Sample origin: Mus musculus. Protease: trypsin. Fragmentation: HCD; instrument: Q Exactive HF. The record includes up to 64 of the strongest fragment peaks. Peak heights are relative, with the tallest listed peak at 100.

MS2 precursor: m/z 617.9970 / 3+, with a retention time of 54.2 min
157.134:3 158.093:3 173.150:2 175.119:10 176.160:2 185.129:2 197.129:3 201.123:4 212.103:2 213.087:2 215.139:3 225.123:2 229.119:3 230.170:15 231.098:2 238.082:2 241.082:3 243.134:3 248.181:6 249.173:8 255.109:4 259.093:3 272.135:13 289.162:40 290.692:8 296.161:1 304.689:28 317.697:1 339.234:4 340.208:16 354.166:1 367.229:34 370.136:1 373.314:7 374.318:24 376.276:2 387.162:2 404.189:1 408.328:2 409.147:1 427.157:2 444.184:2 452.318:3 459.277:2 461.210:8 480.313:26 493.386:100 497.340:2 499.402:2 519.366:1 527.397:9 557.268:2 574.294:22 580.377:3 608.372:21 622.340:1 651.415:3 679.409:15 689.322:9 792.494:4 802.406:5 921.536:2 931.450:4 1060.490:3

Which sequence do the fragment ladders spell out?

The 3+ precursor at m/z 617.9970 corresponds to a neutral mass of 1850.969 Da.

The y series is read from the C-terminus and starts from water plus a proton (19.018):
y1 175.119: +156.101 = R
y2 289.162: +114.043 = N
y3 404.189: +115.027 = D
y4 461.210: +57.021 = G
y5 574.294: +113.084 = L/I
y6 689.322: +115.028 = D
y7 802.406: +113.084 = L/I
y8 931.450: +129.044 = E
y9 1060.490: +129.040 = E
Last y ion to whole peptide (MH+): 791.49 = an unassigned stretch

b series | from N-terminus | start H+ (1.007):
b1 367.229: +366.222 = H with the terminal +229.16
b2 480.313: +113.084 = L/I
b3 608.372: +128.059 = Q
b4 679.409: +71.037 = A
b5 792.494: +113.085 = L/I
b6 921.536: +129.042 = E

It matches (+229.16)-HLQALEELDLGDNR, which is 1850.969 Da by calculation. Telling L from I takes more than these masses.

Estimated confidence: 99%
Labelled peaks:
289.162	y2
367.229	b1
304.689	b3^2+
480.313	b2
574.294	y5
608.372	b3
340.208	b4^2+
230.170	cleaved tag
679.409	b4
272.135	y2-NH3
175.119	y1
689.322	y6
461.210	y4
802.406	y7
339.234	a1
792.494	b5
201.123	int LD-CO
931.450	y8
229.119	int LD
259.093	int EE
651.415	a4
243.134	int LE
158.093	y1-NH3
215.139	int LE-CO
241.082	int EE-H2O
157.134	int AL-CO
1060.490	y9
580.377	a3
452.318	a2
557.268	y5-NH3
921.536	b6
185.129	int AL
444.184	y4-NH3
231.098	int EE-CO
387.162	y3-NH3
225.123	int LE-H2O
404.189	y3